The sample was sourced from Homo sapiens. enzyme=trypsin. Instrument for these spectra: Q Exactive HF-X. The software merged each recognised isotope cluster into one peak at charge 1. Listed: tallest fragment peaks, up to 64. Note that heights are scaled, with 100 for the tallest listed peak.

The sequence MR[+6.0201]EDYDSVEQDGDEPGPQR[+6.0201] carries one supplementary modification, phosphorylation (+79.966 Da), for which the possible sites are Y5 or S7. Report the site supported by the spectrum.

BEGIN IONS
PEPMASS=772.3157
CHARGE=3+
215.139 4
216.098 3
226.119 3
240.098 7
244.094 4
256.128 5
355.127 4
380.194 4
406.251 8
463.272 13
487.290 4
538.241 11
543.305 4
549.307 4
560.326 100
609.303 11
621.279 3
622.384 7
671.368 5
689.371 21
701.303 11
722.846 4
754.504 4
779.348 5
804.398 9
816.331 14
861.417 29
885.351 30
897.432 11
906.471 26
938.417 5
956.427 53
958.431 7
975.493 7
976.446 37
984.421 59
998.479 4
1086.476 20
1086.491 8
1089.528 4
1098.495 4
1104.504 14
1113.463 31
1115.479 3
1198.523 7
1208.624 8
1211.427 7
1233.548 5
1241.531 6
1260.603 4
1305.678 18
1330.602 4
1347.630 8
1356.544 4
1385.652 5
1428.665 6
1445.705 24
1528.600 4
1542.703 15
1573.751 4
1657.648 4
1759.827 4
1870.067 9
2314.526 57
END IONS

A modification at S7 accounts for b5 at 701.303 and b6 at 816.331, whereas one at Y5 does not. The position is S7, as in MR[+6.0201]EDYDS[+79.9663]VEQDGDEPGPQR[+6.0201].

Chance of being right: 99%
Fragment annotation:
mz,ion
216.098,internal QD-CO
226.119,internal PQ
244.094,internal QD
380.194,internal PGPQ
406.251,y3
463.272,y4
538.241,b4
543.305,y5-NH3
560.326,y5
689.371,y6
701.303,b5
804.398,y7
816.331,b6
861.417,y8
885.351,b7-H3PO4
958.431,y9-H2O
976.446,y9
984.421,b8-H3PO4
1086.491,y10-H2O
1104.504,y10
1113.463,b9-H3PO4
1233.548,y11
1241.531,b10-H3PO4
1356.544,b11-H3PO4
1528.600,b13-H3PO4
1657.648,b14-H3PO4